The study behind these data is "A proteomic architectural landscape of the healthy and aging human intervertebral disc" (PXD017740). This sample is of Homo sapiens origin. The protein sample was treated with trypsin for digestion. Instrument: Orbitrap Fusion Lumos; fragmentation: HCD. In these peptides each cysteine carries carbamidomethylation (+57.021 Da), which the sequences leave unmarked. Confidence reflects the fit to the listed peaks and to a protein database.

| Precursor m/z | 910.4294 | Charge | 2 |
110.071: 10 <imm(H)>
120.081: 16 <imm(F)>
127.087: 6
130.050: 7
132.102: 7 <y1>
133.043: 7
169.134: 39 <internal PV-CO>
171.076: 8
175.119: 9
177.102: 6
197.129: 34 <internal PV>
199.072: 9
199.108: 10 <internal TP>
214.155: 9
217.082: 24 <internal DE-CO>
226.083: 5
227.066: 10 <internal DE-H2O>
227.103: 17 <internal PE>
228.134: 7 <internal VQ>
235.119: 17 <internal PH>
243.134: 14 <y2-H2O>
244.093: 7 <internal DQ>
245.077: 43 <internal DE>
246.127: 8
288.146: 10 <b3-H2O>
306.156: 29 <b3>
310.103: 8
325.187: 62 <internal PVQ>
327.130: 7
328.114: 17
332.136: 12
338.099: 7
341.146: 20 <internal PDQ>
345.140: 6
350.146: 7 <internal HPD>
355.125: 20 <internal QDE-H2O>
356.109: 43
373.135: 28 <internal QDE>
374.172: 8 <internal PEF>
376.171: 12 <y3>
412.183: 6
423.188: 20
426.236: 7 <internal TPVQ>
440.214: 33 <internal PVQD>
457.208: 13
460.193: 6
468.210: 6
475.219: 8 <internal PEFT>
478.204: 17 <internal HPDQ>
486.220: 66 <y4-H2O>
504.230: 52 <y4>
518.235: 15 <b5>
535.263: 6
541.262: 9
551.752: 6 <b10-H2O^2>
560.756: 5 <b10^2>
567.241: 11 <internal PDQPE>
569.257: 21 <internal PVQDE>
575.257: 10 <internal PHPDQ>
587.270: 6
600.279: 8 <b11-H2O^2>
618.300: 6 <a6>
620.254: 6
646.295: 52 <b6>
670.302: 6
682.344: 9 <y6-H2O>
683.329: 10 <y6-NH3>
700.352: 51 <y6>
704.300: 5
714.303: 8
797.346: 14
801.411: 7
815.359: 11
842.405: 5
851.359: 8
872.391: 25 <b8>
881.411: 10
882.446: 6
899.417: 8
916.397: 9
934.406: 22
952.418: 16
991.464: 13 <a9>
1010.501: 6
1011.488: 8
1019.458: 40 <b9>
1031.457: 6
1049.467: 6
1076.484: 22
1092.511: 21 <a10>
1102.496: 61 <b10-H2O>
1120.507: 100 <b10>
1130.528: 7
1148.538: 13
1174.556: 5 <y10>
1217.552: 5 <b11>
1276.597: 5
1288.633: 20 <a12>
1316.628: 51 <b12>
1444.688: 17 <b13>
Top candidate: APHPDQPEFTPVQDEL
Confidence: 99%
PTMs: none
Formula: C81H118N20O28
Monoisotopic mass: 1818.8424 Da
Precursor neutral mass: 1818.844 Da
Order taken from the database: A1-H3, P4-D5, P7-E8, D14-E15